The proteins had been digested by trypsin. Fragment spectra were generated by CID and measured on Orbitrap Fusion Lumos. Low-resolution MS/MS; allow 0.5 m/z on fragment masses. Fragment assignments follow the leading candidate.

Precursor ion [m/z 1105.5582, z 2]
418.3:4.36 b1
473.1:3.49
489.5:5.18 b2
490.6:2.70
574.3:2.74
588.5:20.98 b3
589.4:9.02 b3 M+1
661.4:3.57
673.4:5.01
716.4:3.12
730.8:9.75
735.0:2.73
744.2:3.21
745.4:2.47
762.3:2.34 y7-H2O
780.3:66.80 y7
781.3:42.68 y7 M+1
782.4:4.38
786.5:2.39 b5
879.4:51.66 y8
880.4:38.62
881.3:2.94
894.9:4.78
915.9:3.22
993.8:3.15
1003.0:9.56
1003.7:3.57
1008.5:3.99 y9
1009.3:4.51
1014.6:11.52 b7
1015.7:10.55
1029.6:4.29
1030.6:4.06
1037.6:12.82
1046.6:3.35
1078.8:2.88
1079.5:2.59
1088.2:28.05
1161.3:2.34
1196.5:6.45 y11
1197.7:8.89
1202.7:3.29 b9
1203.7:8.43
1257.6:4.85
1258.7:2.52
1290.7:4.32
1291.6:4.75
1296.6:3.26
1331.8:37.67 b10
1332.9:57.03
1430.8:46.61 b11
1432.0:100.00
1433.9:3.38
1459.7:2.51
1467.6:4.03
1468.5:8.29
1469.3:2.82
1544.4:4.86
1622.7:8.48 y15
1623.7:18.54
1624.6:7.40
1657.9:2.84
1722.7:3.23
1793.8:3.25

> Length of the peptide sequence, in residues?
18 residues.

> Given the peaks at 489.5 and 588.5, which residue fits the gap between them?
The observed gap, 99.0, agrees with the residue mass of valine (V), 99.1.

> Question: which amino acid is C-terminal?
T, that is, threonine.

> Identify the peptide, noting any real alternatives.
[+304.2071]-LAVPTEVSTEVPEMDTST (99%)

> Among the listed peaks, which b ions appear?
b1, b2, b3, b5, b7, b9, b10 and b11.